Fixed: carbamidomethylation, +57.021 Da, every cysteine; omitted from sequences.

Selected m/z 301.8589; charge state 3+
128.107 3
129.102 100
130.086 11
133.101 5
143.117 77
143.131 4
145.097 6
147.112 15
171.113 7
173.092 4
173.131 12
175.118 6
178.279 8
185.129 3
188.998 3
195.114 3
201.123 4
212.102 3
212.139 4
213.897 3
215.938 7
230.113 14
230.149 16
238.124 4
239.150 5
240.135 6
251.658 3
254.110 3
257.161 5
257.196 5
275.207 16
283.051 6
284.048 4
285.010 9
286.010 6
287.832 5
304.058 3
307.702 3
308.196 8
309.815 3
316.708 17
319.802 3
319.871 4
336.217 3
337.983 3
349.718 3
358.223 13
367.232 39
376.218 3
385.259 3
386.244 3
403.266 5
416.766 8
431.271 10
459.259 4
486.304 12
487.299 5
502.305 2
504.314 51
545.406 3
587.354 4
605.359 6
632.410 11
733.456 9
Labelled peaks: 147.112 y1; 275.207 y2; 403.266 y3; 504.314 y4; 632.410 y5; 316.708 y5²⁺; 733.456 y6; 367.232 y6²⁺; 416.766 y7²⁺; 171.113 b2; 129.102 y1-H2O; 130.086 y1-NH3; 257.196 y2-H2O; 385.259 y3-H2O; 386.244 y3-NH3; 486.304 y4-H2O; 307.702 y5-H2O²⁺; 308.196 y5-NH3²⁺; 358.223 y6-H2O²⁺; 143.117 a2; 201.123 internal VT; 212.102 internal TQ-H2O; 212.139 internal TK-H2O; 230.113 internal TQ; 230.149 internal TK; 257.161 internal QK; 459.259 internal TKTQ
Candidates, best first:
1. AVTKTQKK (prob. 0.99)
Elemental formula: C39H74N12O12 | Error: -0.0 ppm | Matched intensity: 73% | Cleavages seen: 7 of 7 | Protein match: Histone H2B type 1-A (H2bc1, P70696) | Location: 19-26 | Organism: Mus musculus | Residues whose order the peaks leave open: none

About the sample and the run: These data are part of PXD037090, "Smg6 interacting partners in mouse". Species: Mus musculus. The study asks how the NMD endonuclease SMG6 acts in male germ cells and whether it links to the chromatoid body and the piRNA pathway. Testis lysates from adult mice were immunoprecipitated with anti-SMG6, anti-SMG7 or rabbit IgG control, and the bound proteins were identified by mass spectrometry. Sample conditions: material: chromatoid body from testis; genotype: Smg6 germ-cell conditional knockout (Ngn3-Cre); extract: DDX4 immunoprecipitation (chromatoid body isolation). The protease here was trypsin. Fragmentation: HCD; instrument: LTQ Orbitrap Elite.